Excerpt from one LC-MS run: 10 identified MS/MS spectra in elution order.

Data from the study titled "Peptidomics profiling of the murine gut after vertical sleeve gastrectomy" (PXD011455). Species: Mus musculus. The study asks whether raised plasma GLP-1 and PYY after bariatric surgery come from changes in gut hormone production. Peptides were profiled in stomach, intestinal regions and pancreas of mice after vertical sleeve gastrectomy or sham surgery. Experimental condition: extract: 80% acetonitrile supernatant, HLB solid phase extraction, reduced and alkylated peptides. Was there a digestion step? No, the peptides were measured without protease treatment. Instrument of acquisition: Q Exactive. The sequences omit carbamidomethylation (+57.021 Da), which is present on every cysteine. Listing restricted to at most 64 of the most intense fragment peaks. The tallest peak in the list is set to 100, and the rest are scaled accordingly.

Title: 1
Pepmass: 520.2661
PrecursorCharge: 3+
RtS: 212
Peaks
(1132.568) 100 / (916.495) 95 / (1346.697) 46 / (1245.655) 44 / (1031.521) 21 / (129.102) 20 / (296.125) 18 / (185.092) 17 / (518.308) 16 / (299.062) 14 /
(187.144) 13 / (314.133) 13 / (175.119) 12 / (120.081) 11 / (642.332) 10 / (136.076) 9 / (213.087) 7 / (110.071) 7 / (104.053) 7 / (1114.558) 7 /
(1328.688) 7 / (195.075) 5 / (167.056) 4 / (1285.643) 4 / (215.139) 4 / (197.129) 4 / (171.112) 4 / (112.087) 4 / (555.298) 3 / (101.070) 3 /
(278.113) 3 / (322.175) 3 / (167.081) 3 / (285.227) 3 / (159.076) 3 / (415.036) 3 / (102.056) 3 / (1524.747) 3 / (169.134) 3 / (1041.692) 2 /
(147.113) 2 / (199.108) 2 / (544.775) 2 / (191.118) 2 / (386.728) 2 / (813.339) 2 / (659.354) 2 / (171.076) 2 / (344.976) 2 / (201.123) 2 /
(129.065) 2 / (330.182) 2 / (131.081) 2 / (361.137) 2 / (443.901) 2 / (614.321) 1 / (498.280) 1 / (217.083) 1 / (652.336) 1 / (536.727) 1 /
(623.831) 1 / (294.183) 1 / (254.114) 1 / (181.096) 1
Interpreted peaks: 175.12 -> y1 +R, 659.35 -> y6, 330.18 -> y6^2, 386.73 -> y7^2 +L, 916.50 -> y9 +GS, 1031.52 -> y10 +D, 1132.57 -> y11 +T, 1245.66 -> y12 +I, 1346.70 -> y13 +T, 213.09 -> b2 +DP, 314.13 -> b3 +T, 498.28 -> y4-NH3, 555.30 -> y5-NH3, 642.33 -> y6-NH3, 1114.56 -> y11-H2O, 614.32 -> y12-H2O^2, 1328.69 -> y13-H2O, 195.08 -> b2-H2O, 296.13 -> b3-H2O, 185.09 -> a2, 171.11 -> PT-CO internal, 181.10 -> PT-H2O internal, 187.14 -> TI-CO internal, 197.13 -> TI-H2O internal, 199.11 -> PT internal, 201.12 -> SL internal, 215.14 -> TI internal, 217.08 -> TD internal, 361.14 -> TDGS internal, 112.09 -> imm(R-NH3)
Sequence: DPTITDGSLSGPSRR [secure, 99%]
Molecular formula: C63H107N21O25
Calculated mass: 1557.7747 Da
Mass error: +1.1 ppm
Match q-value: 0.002
Measured neutral mass: 1557.776 Da
Residues whose order the peaks leave open: D1-P2, G7-S8, S10-R14

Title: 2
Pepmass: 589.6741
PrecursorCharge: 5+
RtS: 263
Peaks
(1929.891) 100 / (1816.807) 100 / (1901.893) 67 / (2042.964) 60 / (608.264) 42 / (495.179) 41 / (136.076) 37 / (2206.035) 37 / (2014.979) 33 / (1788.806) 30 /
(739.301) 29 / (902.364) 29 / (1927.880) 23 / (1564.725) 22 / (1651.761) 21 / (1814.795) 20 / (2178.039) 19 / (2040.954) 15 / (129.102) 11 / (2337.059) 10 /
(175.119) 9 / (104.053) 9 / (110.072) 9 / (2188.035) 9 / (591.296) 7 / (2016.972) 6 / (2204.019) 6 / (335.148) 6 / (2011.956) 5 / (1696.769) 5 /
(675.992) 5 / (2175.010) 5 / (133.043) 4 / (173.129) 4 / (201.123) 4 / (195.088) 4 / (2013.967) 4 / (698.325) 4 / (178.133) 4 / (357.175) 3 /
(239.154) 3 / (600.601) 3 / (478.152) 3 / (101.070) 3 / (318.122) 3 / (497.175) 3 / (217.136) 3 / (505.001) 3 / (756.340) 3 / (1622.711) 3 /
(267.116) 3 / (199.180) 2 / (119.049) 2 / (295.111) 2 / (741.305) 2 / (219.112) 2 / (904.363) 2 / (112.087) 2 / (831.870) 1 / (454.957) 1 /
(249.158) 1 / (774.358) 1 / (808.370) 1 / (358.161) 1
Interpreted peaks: 175.12 -> y1 +R, 335.15 -> y2 +C, 495.18 -> y3 +C, 608.26 -> y4 +L, 739.30 -> y5 +M, 902.36 -> y6 +Y, 1816.81 -> b16, 1929.89 -> b17 +L, 2042.96 -> b18 +L, 2206.04 -> b19 +Y, 2337.06 -> b20 +M, 318.12 -> y2-NH3, 478.15 -> y3-NH3, 831.87 -> b15-NH3^2, 2188.04 -> b19-H2O, 1788.81 -> a16, 1901.89 -> a17, 2014.98 -> a18, 2178.04 -> a19, 195.09 -> GH internal, 267.12 -> YM-CO internal, 295.11 -> YM internal, 104.05 -> imm(M), 110.07 -> imm(H), 112.09 -> imm(R-NH3), 133.04 -> imm(C(cam)), 136.08 -> imm(Y)
Sequence: GCKGRERMNGTCSKGHLLYMLCCR [probable, 90%]
Molecular formula: C117H198N42O35S6
Calculated mass: 2943.3329 Da
Mass error: +0.4 ppm
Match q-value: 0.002
Measured neutral mass: 2943.334 Da
Residues whose order the peaks leave open: G1-H16

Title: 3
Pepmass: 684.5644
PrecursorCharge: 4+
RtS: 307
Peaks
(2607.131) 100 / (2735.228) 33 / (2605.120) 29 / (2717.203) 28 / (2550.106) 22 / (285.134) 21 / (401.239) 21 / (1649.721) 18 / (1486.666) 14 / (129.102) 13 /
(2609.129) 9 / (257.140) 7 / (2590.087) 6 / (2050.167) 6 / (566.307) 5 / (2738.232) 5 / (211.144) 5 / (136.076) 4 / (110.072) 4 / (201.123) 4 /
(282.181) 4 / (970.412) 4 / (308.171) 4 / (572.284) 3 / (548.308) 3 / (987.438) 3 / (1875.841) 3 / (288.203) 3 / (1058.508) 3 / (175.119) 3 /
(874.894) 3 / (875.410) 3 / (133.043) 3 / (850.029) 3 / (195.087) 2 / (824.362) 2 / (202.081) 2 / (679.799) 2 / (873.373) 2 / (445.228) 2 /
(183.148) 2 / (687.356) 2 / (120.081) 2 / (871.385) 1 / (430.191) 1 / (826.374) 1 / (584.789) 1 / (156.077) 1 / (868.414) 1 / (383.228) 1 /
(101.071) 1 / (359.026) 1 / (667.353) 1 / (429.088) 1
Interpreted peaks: 175.12 -> y1 +R, 868.41 -> y6, 584.79 -> y9^2 +SGR, 1486.67 -> y12 +GTC, 1649.72 -> y13 +Y, 874.89 -> y14^2 +V, 2550.11 -> y21, 2607.13 -> y22 +G, 430.19 -> b8^2, 987.44 -> b9 +Q, 2590.09 -> y22-NH3, 970.41 -> b9-NH3, 2735.23 -> precursor, 101.07 -> imm(Q), 120.08 -> imm(F), 133.04 -> imm(C(cam)), 136.08 -> imm(Y)
Sequence: KGGCNRGEQVYGTCSGRLLFCCR [probable, 90%]
Molecular formula: C110H179N39O35S4
Calculated mass: 2734.2309 Da
Mass error: -0.9 ppm
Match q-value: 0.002
Measured neutral mass: 2734.228 Da
Residues whose order the peaks leave open: G3-E8, G12-C14, S15-R17, L18-C22

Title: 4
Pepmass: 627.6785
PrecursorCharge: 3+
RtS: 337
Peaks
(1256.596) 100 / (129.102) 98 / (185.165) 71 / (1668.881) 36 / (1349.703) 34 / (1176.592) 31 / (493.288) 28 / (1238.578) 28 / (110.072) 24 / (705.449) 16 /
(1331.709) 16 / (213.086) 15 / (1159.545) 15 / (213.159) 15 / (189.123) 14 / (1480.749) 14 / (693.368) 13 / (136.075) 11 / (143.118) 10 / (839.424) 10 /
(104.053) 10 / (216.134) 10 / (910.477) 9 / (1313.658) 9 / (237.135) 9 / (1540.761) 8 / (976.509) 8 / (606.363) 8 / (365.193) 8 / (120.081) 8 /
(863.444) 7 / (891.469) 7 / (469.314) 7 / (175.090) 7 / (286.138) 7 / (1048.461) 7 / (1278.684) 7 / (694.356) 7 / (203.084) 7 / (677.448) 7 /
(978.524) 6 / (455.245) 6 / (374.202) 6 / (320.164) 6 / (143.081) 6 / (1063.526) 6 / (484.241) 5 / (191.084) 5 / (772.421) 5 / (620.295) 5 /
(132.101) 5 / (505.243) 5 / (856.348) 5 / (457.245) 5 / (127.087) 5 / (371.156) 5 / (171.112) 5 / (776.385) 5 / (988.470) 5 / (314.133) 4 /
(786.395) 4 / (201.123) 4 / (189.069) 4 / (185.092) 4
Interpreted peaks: 132.10 -> y1 +I, 189.12 -> y2 +G, 320.16 -> y3 +M, 693.37 -> y7, 1176.59 -> y12, 1313.66 -> y13 +H, 1540.76 -> y15 +QV, 1668.88 -> y16 +K, 891.47 -> y17^2 +L, 213.16 -> b2 +VL, 469.31 -> b4 +KQ, 705.45 -> b6 +VH, 171.11 -> y2-H2O, 1159.55 -> y12-NH3, 772.42 -> b15-H2O^2, 185.17 -> a2, 677.45 -> a6, 314.13 -> PDT internal, 365.19 -> QVH internal, 371.16 -> PDTG internal, 374.20 -> SSKA internal, 484.24 -> PDTGI internal, 493.29 -> KQVH internal, 104.05 -> imm(M), 110.07 -> imm(H)
Sequence: VLKQVHPDTGISSKAMGI [secure, 99%]
Molecular formula: C82H141N23O25S
Calculated mass: 1880.0190 Da
Mass error: -2.8 ppm
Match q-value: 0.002
Measured neutral mass: 1880.014 Da
Residues whose order the peaks leave open: P7-I11, S12-A15

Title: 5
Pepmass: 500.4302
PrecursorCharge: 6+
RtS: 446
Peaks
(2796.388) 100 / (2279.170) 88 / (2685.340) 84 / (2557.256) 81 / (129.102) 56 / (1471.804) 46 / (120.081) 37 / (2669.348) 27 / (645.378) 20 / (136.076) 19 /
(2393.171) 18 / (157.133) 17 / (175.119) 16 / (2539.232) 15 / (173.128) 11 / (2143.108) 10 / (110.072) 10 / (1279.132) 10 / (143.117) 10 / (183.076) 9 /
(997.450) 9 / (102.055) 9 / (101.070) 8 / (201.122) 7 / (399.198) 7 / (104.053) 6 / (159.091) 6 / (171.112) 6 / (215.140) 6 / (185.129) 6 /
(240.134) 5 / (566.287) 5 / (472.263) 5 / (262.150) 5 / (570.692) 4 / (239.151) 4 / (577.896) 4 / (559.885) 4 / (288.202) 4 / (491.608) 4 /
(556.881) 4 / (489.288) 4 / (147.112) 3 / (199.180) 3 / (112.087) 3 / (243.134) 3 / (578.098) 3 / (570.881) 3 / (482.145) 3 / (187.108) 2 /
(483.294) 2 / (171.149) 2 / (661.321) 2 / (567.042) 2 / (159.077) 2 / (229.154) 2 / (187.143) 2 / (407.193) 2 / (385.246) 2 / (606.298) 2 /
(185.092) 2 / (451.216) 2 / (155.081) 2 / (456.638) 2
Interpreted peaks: 175.12 -> y1 +R, 489.29 -> y4 +TGR, 645.38 -> y6 +GV, 1471.80 -> y12, 2279.17 -> y18, 2557.26 -> y20 +YD, 1279.13 -> y20^2, 2685.34 -> y21 +K, 185.13 -> b2 +LA, 472.26 -> y4-NH3, 2539.23 -> y20-H2O, 2796.39 -> y22-NH3, 2393.17 -> b19-NH3, 157.13 -> a2, 159.08 -> TG internal, 173.13 -> VT-CO internal, 201.12 -> VT internal, 215.14 -> EL-CO internal, 243.13 -> EL internal, 407.19 -> KYD internal, 101.07 -> imm(Q), 102.06 -> imm(E), 110.07 -> imm(H), 112.09 -> imm(R-NH3), 136.08 -> imm(Y), 159.09 -> imm(W)
Sequence: LAQKYDHQREQELREWIEGVTGRR [probable, 90%]
Molecular formula: C129H205N43O40
Calculated mass: 2996.5329 Da
Mass error: +1.5 ppm
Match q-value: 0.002
Measured neutral mass: 2996.538 Da
Residues whose order the peaks leave open: L1-A2, Y5-D6, H7-E12, L13-E18, G19-V20, T21-R23

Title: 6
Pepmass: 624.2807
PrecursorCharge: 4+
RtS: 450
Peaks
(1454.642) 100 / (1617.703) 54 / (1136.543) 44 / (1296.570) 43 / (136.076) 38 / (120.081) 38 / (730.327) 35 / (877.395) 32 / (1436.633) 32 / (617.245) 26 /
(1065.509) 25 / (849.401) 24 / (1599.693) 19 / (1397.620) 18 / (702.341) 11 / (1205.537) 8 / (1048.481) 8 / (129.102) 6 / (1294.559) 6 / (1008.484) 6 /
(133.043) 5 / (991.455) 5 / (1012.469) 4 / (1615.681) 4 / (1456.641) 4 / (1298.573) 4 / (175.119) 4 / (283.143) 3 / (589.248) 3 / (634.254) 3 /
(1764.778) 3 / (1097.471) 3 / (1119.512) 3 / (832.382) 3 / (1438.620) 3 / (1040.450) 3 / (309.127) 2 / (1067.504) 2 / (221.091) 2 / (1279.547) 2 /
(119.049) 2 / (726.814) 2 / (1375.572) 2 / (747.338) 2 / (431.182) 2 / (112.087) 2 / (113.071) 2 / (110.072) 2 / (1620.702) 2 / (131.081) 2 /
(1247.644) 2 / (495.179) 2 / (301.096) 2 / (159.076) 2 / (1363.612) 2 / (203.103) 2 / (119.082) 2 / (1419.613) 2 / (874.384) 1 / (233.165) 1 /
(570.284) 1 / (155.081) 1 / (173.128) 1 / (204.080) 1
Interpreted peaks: 175.12 -> y1 +R, 495.18 -> y3 +CC, 1008.48 -> y7, 1065.51 -> y8 +G, 1136.54 -> y9 +A, 1296.57 -> y10 +C, 1397.62 -> y11 +T, 1454.64 -> y12 +G, 1617.70 -> y13 +Y, 1764.78 -> y14 +F, 431.18 -> b3 +CNR, 617.25 -> b5 +GE, 309.13 -> b5^2, 730.33 -> b6 +L, 877.40 -> b7 +F, 1040.45 -> b8 +Y, 1097.47 -> b9 +G, 634.25 -> y4-NH3, 747.34 -> y5-NH3, 991.46 -> y7-NH3, 1048.48 -> y8-NH3, 1119.51 -> y9-NH3, 1279.55 -> y10-NH3, 1436.63 -> y12-H2O, 1599.69 -> y13-H2O, 874.38 -> y14-NH3^2, 133.04 -> a1, 589.25 -> a5, 849.40 -> a7, 1012.47 -> a8, 131.08 -> GT-CO internal, 155.08 -> GP internal, 159.08 -> GT internal, 221.09 -> YG internal, 112.09 -> imm(R-NH3), 120.08 -> imm(F), 136.08 -> imm(Y)
Sequence: CNRGELFYGTCAGPFLRCCR [secure, 99%]
Molecular formula: C104H160N34O30S4
Calculated mass: 2493.0922 Da
Mass error: +0.6 ppm
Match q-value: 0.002
Measured neutral mass: 2493.094 Da
Residues whose order the peaks leave open: C1-R3, G4-E5, P14-R17

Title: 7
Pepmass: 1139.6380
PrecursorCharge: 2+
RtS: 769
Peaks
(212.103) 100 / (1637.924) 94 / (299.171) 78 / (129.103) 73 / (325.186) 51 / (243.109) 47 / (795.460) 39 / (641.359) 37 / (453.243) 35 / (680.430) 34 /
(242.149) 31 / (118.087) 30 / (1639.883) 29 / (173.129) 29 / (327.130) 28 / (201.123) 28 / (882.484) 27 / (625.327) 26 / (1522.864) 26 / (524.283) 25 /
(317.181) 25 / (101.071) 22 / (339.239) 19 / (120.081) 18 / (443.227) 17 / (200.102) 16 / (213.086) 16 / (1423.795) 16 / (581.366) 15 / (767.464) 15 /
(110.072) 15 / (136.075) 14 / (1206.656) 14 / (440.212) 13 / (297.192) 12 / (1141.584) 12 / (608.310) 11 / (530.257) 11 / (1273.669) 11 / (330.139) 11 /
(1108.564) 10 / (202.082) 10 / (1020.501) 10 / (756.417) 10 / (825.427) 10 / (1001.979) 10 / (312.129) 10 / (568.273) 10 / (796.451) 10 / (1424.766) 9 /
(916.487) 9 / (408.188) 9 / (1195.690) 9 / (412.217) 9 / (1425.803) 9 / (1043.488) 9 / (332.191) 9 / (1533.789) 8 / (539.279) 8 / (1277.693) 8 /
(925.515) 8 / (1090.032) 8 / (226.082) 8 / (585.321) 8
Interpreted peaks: 118.09 -> y1 +V, 317.18 -> y3 +QA, 641.36 -> y6 +PNI, 201.12 -> b2 +TV, 443.23 -> b4 +NQ, 530.26 -> b5 +S, 756.42 -> b7 +LL, 1423.80 -> b13, 1522.86 -> b14 +V, 1637.92 -> b15 +D, 299.17 -> y3-H2O, 625.33 -> b6-H2O, 916.49 -> b17-NH3^2, 173.13 -> a2, 312.13 -> NQS-H2O internal, 325.19 -> PNI internal, 327.13 -> DPN internal, 330.14 -> NQS internal, 339.24 -> PLK internal, 440.21 -> DPNI internal, 453.24 -> PNIQ internal, 524.28 -> PNIQA internal, 581.37 -> PLKLE internal, 680.43 -> PLKLEV internal, 101.07 -> imm(Q)
Sequence: TVNQSLLSPLKLEVDPNIQAV [probable, 90%]
Molecular formula: C101H172N26O33
Calculated mass: 2277.2580 Da
Mass error: +1.5 ppm
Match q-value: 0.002
Measured neutral mass: 2277.261 Da
Residues whose order the peaks leave open: T1-V2, N3-Q4, S8-E13, P16-I18, Q19-A20

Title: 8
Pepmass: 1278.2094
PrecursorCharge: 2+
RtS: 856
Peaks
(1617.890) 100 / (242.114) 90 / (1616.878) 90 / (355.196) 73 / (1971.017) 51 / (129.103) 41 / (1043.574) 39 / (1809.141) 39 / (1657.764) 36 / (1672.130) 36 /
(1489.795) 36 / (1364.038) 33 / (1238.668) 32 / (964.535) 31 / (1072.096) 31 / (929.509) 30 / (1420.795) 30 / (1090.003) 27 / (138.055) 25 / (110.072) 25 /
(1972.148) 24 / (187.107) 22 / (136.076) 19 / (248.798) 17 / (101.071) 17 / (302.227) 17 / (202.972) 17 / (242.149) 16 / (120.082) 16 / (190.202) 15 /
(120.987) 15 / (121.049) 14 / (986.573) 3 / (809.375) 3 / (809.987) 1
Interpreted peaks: 187.11 -> y2 +PA, 242.11 -> b2 +(ac)-AQ, 355.20 -> b3 +I, 1238.67 -> b10, 1616.88 -> b13 +HLQ, 929.51 -> b15^2 +LQ, 101.07 -> imm(Q), 110.07 -> imm(H), 120.08 -> imm(F), 1617.89 -> b13+i
Sequence: (ac)-AQILPIRFQEHLQLQNLGINPA [probable, 90%]
Molecular formula: C116H187N33O32
Calculated mass: 2554.4020 Da
Mass error: +0.9 ppm
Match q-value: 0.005
Measured neutral mass: 2554.404 Da
Residues whose order the peaks leave open: A1-Q2, L4-E10, H11-Q13, L14-Q15, N16-N20, P21-A22

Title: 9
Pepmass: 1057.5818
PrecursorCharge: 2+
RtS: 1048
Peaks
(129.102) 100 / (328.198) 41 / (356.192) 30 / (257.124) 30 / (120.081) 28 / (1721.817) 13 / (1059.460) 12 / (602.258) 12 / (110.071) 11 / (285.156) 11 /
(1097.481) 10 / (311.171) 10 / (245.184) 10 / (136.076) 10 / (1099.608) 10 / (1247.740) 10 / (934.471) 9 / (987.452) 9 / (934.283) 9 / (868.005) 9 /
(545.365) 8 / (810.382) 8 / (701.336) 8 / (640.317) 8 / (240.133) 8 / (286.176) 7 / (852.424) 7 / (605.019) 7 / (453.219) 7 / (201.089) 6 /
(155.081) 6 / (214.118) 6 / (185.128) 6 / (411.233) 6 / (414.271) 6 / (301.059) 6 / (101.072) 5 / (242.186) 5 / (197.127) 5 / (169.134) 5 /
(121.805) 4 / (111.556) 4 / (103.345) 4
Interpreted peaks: 245.18 -> y2 +LI, 545.37 -> y5 +KTA, 257.12 -> b4, 356.19 -> b5 +V, 602.26 -> b7 +MD, 701.34 -> b8 +V, 987.45 -> b11 +NTA, 328.20 -> a5, 214.12 -> GGV internal, 285.16 -> AGGV internal, 286.18 -> TAL internal, 414.27 -> LKTA internal, 101.07 -> imm(Q)
Sequence: AAGGVMDVNTALQEVLKTALI [probable, 90%]
Molecular formula: C92H160N24O30S
Calculated mass: 2113.1453 Da
Mass error: +1.8 ppm
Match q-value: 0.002
Measured neutral mass: 2113.149 Da
Residues whose order the peaks leave open: A1-G4, M6-D7, N9-A11, L12-L16, K17-A19

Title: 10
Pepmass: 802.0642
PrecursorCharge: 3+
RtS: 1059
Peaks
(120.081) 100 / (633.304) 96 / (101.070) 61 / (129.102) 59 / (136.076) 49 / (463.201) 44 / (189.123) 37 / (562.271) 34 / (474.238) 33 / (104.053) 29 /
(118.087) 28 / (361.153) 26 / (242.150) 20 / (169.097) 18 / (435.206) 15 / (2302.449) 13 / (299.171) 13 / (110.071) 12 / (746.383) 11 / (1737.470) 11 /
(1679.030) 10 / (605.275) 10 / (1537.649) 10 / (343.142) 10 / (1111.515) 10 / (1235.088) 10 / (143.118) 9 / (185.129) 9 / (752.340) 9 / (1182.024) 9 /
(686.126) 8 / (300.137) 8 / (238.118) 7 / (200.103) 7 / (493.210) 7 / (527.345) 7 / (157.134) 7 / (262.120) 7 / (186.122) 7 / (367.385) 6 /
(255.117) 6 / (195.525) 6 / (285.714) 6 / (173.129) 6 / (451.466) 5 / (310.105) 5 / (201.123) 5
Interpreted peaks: 118.09 -> y1 +V, 189.12 -> y2 +A, 361.15 -> b3 +MTQ, 474.24 -> b4 +I, 605.28 -> b5 +M, 752.34 -> b6 +F, 299.17 -> y3-H2O, 343.14 -> b3-H2O, 1111.52 -> b9-H2O, 300.14 -> PAM internal, 463.20 -> PAMY internal, 562.27 -> PAMYV internal, 633.30 -> PAMYVA internal, 101.07 -> imm(Q), 104.05 -> imm(M), 120.08 -> imm(F), 136.08 -> imm(Y)
Sequence: MTQIMFETFNVPAMYVAIQAV [probable, 90%]
Molecular formula: C110H170N24O30S3
Calculated mass: 2403.1677 Da
Mass error: +1.3 ppm
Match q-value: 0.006
Measured neutral mass: 2403.171 Da
Residues whose order the peaks leave open: M1-Q3, E7-Q19